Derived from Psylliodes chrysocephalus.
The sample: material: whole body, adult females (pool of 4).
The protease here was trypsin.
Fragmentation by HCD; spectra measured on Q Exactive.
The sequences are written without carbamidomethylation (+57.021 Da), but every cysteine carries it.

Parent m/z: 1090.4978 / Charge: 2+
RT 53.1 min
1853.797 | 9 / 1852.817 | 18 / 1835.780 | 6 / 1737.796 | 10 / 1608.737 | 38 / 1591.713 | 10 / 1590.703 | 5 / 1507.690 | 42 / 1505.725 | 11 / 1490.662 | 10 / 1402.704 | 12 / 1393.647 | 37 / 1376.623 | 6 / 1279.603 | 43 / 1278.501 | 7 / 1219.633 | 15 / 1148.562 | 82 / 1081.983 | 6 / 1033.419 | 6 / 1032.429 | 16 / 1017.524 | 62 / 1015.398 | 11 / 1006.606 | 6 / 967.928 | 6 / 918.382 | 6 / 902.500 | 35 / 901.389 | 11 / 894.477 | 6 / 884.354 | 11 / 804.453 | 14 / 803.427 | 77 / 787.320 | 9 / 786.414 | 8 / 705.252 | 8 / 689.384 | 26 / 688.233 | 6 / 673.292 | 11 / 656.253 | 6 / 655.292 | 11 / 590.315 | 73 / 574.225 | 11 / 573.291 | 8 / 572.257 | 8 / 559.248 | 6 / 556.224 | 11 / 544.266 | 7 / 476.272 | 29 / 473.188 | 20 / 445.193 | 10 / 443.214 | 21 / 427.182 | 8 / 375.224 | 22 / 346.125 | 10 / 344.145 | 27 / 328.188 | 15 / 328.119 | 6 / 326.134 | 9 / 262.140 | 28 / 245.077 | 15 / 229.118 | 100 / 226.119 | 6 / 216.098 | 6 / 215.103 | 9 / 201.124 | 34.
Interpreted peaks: 229.118 (b2); 1148.562 (y10); 803.427 (y7); 590.315 (y5); 1017.524 (y9); 1279.603 (y11); 1507.690 (y13); 1608.737 (y14); 1393.647 (y12); 902.500 (y8); 201.124 (a2); 476.272 (y4); 262.140 (y2); 344.145 (EVD internal); 689.384 (y6); 375.224 (y3); 443.214 (b4); 473.188 (EVDE internal); 1852.817 (y16); 1032.429 (b9); 328.188 (b3); 245.077 (DE internal); 901.389 (b8); 655.292 (b6-H2O); 1015.398 (b9-NH3); 346.125 (DET internal); 1490.662 (y13-NH3); 1591.713 (y14-NH3); 445.193 (VDET internal); 326.134 (EVD-H2O internal); 215.103 (VD internal); 573.291 (y5-NH3); 572.257 (b5); 1278.501 (b11); 216.098 (TN internal); 967.928 (y17-NH3²⁺); 1835.780 (y16-NH3); 1081.983 (p-NH3²⁺); 1376.623 (y12-NH3)
Plausible peptides:
- VEVDETNNMMDVNVNTLDK | 0.99
PTMs: none | Formula: C88H146N24O36S2 | Calculated monoisotopic mass: 2178.9773 Da | Precursor error: +1.7 ppm